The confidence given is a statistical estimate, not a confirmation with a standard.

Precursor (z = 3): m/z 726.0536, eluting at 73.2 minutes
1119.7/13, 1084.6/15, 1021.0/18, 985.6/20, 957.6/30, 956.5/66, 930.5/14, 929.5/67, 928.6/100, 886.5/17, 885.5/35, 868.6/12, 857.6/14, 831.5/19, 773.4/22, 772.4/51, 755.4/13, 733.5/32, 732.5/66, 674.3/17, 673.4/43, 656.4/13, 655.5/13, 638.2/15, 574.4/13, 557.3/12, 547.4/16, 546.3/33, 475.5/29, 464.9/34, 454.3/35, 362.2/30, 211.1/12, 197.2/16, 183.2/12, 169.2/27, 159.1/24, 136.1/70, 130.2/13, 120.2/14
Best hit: DWSK[Carbamidomethyl]VVLAYEPVWAIGTGK (0.65); alternatively other (0.35)
Measured neutral mass: 2175.139 Da
Marked peaks:
130.2 → y1-NH3
136.1 → imm. Y
159.1 → imm. W
362.2 → y4
464.9 → y9++
475.5 → y5
546.3 → y6
547.4 → y6 iso1
557.3 → b4-NH3
574.4 → b4
673.4 → b5 or b11++
732.5 → y7
733.5 → y7 iso1
755.4 → b6-NH3
772.4 → b6
773.4 → b6 iso1
831.5 → y8
857.6 → a7
868.6 → b7-NH3
885.5 → b7
886.5 → b7 iso1
928.6 → y9
929.5 → y9 iso1
956.5 → b8
957.6 → b8 iso1
1119.7 → b9

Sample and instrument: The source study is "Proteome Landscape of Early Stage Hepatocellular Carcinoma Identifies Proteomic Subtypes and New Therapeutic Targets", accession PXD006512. Origin (species): Homo sapiens. The protein sample was treated with trypsin for digestion. The instrument in this experiment was Orbitrap Fusion; ions were fragmented by HCD. MS2 resolution: low (0.5 m/z tolerance).